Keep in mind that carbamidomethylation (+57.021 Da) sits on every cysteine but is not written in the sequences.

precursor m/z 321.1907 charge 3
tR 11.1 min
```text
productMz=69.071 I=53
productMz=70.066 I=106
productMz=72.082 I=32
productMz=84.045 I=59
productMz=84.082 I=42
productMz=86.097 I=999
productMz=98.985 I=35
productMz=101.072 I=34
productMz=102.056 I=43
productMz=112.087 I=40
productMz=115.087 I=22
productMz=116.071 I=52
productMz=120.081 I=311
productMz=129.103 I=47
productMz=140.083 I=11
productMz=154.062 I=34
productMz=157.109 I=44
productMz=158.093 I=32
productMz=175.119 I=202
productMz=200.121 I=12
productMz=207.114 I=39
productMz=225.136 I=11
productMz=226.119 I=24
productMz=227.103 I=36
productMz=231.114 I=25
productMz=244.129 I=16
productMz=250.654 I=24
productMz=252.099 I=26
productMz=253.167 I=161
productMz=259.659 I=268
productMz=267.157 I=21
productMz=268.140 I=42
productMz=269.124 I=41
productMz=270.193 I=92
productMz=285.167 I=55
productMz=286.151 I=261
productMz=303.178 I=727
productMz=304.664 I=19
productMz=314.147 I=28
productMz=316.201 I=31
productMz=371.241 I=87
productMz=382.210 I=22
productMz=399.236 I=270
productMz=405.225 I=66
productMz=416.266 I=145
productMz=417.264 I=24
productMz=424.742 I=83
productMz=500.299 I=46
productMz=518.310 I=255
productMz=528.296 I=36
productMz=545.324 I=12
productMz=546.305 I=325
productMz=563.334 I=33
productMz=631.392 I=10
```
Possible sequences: {"LREFIQR": "secure"}
Elemental formula: C43H72N14O11 | Monoisotopic mass: 960.5505 Da | Intensity explained: 78% | Cleavages seen: 6 of 6 | Observed mass: 960.550 Da
Fragment annotation: 84.045: immonium E-H2O | 86.097: immonium L/I | 101.072: immonium Q | 102.056: immonium E | 112.087: immonium R-NH3 | 120.081: immonium F | 157.109: y1-H2O | 158.093: y1-NH3 | 175.119: y1 | 200.121: b3 2+ | 253.167: b2-NH3 | 270.193: b2 | 285.167: y2-H2O | 286.151: y2-NH3 | 303.178: y2 | 371.241: a3 | 382.210: b3-NH3 | 399.236: b3 | 416.266: y3 | 424.742: y6 2+ | 518.310: a4 | 528.296: b4-H2O | 545.324: y4-H2O | 546.305: b4 | 563.334: y4

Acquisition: The digesting enzyme was trypsin. Which instrument and fragmentation? Q Exactive and HCD.